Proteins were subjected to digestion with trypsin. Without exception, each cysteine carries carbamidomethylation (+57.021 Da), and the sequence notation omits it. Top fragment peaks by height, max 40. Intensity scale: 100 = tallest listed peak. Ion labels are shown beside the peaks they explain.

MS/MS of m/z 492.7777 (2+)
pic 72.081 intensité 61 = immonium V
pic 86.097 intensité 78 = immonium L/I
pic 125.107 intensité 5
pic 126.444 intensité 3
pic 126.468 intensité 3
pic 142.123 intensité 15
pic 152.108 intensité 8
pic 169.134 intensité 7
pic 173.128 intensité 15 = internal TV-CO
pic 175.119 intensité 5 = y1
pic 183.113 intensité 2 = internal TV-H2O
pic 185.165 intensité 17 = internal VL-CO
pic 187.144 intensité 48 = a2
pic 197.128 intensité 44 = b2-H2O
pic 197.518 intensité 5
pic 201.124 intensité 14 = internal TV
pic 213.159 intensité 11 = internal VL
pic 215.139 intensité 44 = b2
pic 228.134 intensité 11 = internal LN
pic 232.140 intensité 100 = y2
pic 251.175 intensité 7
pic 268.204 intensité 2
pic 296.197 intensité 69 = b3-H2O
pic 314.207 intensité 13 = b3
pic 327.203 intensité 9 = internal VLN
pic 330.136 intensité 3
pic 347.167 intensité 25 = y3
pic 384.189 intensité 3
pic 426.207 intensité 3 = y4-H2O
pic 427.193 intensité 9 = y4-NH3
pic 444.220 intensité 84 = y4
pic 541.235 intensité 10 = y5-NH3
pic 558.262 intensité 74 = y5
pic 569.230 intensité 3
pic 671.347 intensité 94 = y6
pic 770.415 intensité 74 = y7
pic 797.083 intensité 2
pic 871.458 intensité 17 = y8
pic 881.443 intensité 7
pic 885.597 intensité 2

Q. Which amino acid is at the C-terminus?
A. The residue is arginine (R).

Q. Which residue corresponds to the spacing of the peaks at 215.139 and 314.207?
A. Between the peaks lies a gap of 99.068, matching valine (V), for which the residue mass is 99.068.

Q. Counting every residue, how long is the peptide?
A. 9 amino acid residues.

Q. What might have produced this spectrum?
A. LTVLNPN[Deamidated]GR (firm, 99%)

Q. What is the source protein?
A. ATP citrate synthase (acl2, A0A8S8ZNP2), residues 318 to 326.

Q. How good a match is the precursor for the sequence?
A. The calculated m/z comes out at 492.7773, for an error of +0.9 ppm.

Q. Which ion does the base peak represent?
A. The peak at m/z 232.140 is assigned to y2, which represents the last 2 residues (GR), charge 1+.